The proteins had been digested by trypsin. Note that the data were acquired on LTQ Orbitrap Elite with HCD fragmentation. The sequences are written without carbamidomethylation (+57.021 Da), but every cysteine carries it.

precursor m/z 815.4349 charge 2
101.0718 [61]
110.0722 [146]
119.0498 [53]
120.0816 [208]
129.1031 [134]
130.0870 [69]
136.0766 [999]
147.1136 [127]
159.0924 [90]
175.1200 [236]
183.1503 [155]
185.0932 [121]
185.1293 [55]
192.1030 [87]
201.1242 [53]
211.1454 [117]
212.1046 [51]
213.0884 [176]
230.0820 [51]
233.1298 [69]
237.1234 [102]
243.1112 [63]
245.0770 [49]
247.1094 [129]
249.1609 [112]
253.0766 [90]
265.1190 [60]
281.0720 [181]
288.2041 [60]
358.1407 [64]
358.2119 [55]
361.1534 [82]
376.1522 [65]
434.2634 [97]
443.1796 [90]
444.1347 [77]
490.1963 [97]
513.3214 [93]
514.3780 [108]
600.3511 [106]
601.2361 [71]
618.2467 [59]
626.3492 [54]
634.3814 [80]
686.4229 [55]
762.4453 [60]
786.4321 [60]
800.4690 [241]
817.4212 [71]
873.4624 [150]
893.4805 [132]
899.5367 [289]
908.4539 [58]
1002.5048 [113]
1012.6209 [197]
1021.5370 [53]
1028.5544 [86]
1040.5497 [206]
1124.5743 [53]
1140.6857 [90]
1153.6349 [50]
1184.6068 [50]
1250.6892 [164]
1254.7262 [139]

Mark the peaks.
- y1 +R, 175.12
- y2 +I, 288.20
- y4 +LI, 514.38
- y6 +GD, 686.42
- y7 +N, 800.47
- y8 +V, 899.54
- y9 +L, 1012.62
- y10 +Q, 1140.69
- y11 +N, 1254.73
- b2 +DP, 213.09
- b3 +Y, 376.15
- b4 +N, 490.20
- b3-H2O, 358.14
- a2, 185.09
- NQ internal, 243.11
- immonium Q, 101.07
- immonium Y, 136.08

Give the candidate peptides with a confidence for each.
DPYNQLVNGDLIIR
ID confidence: confident
Likely interfering peptide: YTNPLFMQSISSLK (2+, m/z 814.93): y1 147.11, b2 265.12, y4 434.26, y6 634.38, y7 762.45, y8 893.48, y9 1040.55, y10 1153.63, y11 1250.69